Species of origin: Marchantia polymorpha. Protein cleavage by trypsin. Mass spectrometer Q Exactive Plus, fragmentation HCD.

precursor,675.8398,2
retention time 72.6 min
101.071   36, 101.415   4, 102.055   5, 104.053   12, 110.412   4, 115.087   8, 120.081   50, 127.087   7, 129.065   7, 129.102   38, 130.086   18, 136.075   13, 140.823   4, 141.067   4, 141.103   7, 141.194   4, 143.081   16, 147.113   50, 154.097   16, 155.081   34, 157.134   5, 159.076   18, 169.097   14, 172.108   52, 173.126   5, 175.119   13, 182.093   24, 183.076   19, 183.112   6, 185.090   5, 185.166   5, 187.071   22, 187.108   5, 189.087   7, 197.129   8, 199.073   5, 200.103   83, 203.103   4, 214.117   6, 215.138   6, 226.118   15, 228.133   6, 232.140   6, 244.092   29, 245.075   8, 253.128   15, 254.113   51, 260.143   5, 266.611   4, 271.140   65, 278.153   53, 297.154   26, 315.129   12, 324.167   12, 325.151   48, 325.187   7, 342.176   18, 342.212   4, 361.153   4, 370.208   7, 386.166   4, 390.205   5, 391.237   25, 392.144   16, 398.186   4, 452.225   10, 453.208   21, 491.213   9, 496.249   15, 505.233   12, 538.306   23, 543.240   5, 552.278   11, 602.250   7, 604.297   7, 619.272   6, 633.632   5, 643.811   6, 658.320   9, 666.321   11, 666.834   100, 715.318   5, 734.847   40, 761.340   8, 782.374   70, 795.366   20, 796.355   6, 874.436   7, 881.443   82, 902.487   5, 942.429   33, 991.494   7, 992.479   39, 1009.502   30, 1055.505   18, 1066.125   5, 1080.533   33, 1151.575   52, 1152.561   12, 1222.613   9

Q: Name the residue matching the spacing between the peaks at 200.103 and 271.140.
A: Observed difference: 71.037. Matching residue: alanine (A). Residue mass: 71.037.

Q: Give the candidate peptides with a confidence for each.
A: QAAAQVDEFIMK [99%]

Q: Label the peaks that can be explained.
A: parent-H2O^2 666.834; b2 200.103; y7 881.443; y6 782.374; b3 271.140; y2 278.153; y10 1151.575; a2 172.108; b3-NH3 254.113; Imm-F 120.081; y1 147.113; b4-NH3 325.151; y8-NH3 992.479; y1-H2O 129.102; a1 101.071; b9-H2O 942.429; y9 1080.533; y8 1009.502; y3 391.237; b2-H2O 182.093; y4 538.306; b5-NH3 453.208; b8-H2O 795.366; b2-NH3 183.076; b10-H2O 1055.505; b4 342.176; y1-NH3 130.086; internal-DEF 392.144; internal-AA 143.081; b3-H2O 253.128; y8-H2O^2 496.249; b4-H2O 324.167; Imm-M 104.053; b6-NH3 552.278; b7-H2O 666.321; b5-H2O 452.225; y11 1222.613; internal-VDEF 491.213; internal-DE 245.075; internal-AA-CO 115.087; internal-AAQV 370.208; y8-H2O 991.494; internal-AAA 214.117; internal-QV 228.133; Imm-E 102.055; y2-H2O 260.143; internal-EFI 390.205

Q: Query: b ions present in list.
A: b2, b3 and b4.

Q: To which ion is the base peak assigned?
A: The ion observed at m/z 666.834 is parent-H2O^2. It represents the whole peptide after loss of water.

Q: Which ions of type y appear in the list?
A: y1, y2, y3, y4, y6, y7, y8, y9, y10 and y11.

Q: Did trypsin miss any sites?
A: Missed sites: 0.